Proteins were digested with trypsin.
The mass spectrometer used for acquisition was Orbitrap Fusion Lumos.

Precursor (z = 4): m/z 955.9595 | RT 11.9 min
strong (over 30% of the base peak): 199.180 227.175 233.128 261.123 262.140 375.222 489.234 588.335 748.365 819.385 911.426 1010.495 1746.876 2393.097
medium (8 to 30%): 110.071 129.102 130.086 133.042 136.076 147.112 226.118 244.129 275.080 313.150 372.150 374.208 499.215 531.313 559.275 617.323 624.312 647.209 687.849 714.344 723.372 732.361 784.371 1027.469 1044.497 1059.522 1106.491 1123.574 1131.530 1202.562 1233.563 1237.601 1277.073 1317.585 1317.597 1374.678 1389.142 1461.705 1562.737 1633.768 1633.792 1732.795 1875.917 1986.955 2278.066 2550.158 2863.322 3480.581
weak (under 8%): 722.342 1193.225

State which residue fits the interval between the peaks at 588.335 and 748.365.
That is a gap of 160.030, so it matches cysteine (C) with carbamidomethylation (residue mass 160.031).

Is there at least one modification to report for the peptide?
Yes. To be listed: carbamidomethylation on C15 and carbamidomethylation on C28.

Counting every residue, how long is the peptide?
Length: 34 residues.

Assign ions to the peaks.
y1 = 147.112, y2 = 262.140, y3 = 375.222, y5 = 531.313, y6 = 588.335, y7 = 748.365, y8 = 911.426, y9 = 1010.495, y10 = 1123.574, y12 = 1374.678, y12(2+) = 687.849, y13 = 1461.705, y14 = 1562.737, y15 = 1633.792, y16 = 1746.876, y17 = 1875.917, y19(2+) = 1059.522, y20 = 2278.066, y21 = 2393.097, y26 = 2863.322, b2 = 227.175, y1-H2O = 129.102, y1-NH3 = 130.086, y2-H2O = 244.129, y13-H2O(2+) = 722.342, y18-NH3 = 1986.955, y31-NH3 = 3480.581, a2 = 199.180, int PQ = 226.118, int PY-CO = 233.128, int PY = 261.123, int C[Carbamidomethyl]N = 275.080, int SPQ = 313.150, int NQE = 372.150, int LPY = 374.208, int PYLD = 489.234, int PQSAD = 499.215, int PYLDK = 617.323, imm H = 110.071, imm C(cam) = 133.042, imm Y = 136.076

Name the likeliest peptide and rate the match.
ILPYLDKDSPQSADC[Carbamidomethyl]NQEIATSHNIVYC[Carbamidomethyl]GGVLDK 99%

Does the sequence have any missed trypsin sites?
Yes, 1; the enzyme did not cut after K7.

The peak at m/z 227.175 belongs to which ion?
m/z 227.175: b2, the first 2 residues (IL), charge 1+.